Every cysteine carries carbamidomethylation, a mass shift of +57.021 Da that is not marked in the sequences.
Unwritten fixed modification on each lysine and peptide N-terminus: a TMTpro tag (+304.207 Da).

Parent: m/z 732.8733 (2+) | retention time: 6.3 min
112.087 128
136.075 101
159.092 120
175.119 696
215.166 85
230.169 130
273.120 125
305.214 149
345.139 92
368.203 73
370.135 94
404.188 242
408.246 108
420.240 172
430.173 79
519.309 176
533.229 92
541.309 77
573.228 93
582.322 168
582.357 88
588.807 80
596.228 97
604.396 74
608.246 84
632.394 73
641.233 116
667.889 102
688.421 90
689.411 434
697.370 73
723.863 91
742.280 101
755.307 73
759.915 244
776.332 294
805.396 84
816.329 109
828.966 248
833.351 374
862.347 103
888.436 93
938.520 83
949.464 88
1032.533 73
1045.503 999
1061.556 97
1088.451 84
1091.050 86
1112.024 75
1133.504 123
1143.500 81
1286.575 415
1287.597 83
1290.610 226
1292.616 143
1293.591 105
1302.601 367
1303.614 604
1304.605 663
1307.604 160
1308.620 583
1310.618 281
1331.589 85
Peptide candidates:
- DVLGWGENDR | almost certain, 99%
PTMs: only the fixed ones; Calculated monoisotopic mass: 1463.7329 Da; Precursor mass error: -0.6 ppm; Cleavages seen: 7 of 9; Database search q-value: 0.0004; Protein's organism: Homo sapiens; Precursor neutral mass: 1463.732 Da; Residues the ladder does not order: W5-G6, N8-D9
Peak annotations:
112.087 128 immonium R-NH3
136.075 101 none
159.092 120 immonium W
175.119 696 y(1)
215.166 85 none
230.169 130 none
273.120 125 y(2)-NH3
305.214 149 intact tag
345.139 92 none
368.203 73 none
370.135 94 none
404.188 242 y(3)
408.246 108 none
420.240 172 b(1)
430.173 79 int. GWGE
519.309 176 b(2)
533.229 92 y(4)
541.309 77 none
573.228 93 y(5)-NH3
582.322 168 none
582.357 88 none
588.807 80 none
596.228 97 none
604.396 74 a(3)
608.246 84 none
632.394 73 b(3)
641.233 116 none
667.889 102 none
688.421 90 none
689.411 434 b(4)
697.370 73 none
723.863 91 p-H2O++
742.280 101 none
755.307 73 none
759.915 244 none
776.332 294 y(6)
805.396 84 none
816.329 109 y(7)-NH3
828.966 248 none
833.351 374 y(7)
862.347 103 none
888.436 93 none
938.520 83 none
949.464 88 none
1032.533 73 none
1045.503 999 y(9)
1061.556 97 b(7)
1088.451 84 none
1091.050 86 none
1112.024 75 none
1133.504 123 none
1143.500 81 none
1286.575 415 none
1287.597 83 none
1290.610 226 none
1292.616 143 none
1293.591 105 none
1302.601 367 none
1303.614 604 none
1304.605 663 none
1307.604 160 none
1308.620 583 none
1310.618 281 none
1331.589 85 none

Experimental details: Sample from Homo sapiens. Sample conditions: run type: fraction series; material: spinal cord tissue; extract: high-pH reversed-phase peptide fraction; fraction: 60. Protease: trypsin. Instrument: Orbitrap Astral (fragmentation by HCD).